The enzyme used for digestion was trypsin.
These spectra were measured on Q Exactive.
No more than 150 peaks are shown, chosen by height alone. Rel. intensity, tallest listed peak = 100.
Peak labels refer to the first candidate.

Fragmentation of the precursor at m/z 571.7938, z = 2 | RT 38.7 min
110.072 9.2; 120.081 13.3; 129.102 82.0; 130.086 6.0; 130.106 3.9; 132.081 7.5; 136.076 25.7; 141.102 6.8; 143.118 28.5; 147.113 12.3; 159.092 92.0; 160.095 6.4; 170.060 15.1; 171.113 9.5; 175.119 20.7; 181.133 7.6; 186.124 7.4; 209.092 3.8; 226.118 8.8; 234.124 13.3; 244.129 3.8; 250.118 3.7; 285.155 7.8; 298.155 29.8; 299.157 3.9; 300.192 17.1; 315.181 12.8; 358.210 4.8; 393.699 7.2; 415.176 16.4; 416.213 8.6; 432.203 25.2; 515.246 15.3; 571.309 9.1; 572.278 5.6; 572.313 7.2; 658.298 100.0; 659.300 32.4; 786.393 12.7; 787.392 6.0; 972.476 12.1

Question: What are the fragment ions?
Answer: 175.12: y(1) +R, 432.20: y(3) +PC[Carbamidomethyl], 658.30: y(5) +PE, 786.39: y(6) +K, 393.70: y(6)^2+, 972.48: y(7) +W, 171.11: b(2) +AV, 415.18: y(3)-NH3, 143.12: a(2), 315.18: internal-WK, 159.09: imm. W, 160.10: imm. W isotope, 659.30: y(5) isotope, 787.39: y(6) isotope

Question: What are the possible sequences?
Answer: AVWKPEPC[Carbamidomethyl]R
Estimated confidence: confident, 99%